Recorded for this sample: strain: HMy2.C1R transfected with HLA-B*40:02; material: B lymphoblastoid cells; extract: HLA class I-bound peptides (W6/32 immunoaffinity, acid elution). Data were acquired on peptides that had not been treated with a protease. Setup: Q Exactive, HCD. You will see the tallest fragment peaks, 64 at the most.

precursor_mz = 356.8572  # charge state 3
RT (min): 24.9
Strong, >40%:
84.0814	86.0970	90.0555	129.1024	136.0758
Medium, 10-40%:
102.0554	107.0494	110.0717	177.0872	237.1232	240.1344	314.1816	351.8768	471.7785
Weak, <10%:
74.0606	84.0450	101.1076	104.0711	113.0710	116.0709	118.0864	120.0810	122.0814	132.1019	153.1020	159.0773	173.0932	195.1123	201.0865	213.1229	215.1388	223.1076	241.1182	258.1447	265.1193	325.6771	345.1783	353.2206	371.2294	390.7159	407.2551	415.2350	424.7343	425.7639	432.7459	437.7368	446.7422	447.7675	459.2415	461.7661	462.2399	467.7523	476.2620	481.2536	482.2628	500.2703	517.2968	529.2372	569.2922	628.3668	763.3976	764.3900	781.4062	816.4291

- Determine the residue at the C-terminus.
  Alanine [A].

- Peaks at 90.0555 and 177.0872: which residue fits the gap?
  The observed gap, 87.0317, agrees with the residue mass of serine (S), 87.0320.

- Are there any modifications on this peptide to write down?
  No, there is none to report.

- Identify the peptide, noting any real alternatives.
  1. KELEKTYSA: 0.99

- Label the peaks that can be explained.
  74.0606 (imm T) | 84.0450 (imm E-H2O) | 84.0814 (imm K-NH3) | 86.0970 (imm L/I) | 90.0555 (y1) | 101.1076 (a1) | 102.0554 (imm E) | 136.0758 (imm Y) | 159.0773 (y2-H2O) | 177.0872 (y2) | 240.1344 (b2-H2O) | 241.1182 (b2-NH3) | 258.1447 (b2) | 353.2206 (b3-H2O) | 371.2294 (b3) | 437.7368 (b7-H2O(2+)) | 446.7422 (b7(2+)) | 481.2536 (b8-H2O(2+)) | 482.2628 (b4-H2O) | 500.2703 (b4) | 569.2922 (y5) | 628.3668 (b5)

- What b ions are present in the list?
  b2, b3, b4, b5 and b7.

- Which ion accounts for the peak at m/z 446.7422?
  Ion b7(2+) is the peak at m/z 446.7422: the first 7 residues (KELEKTY), charge 2+.

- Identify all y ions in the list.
  y1, y2 and y5.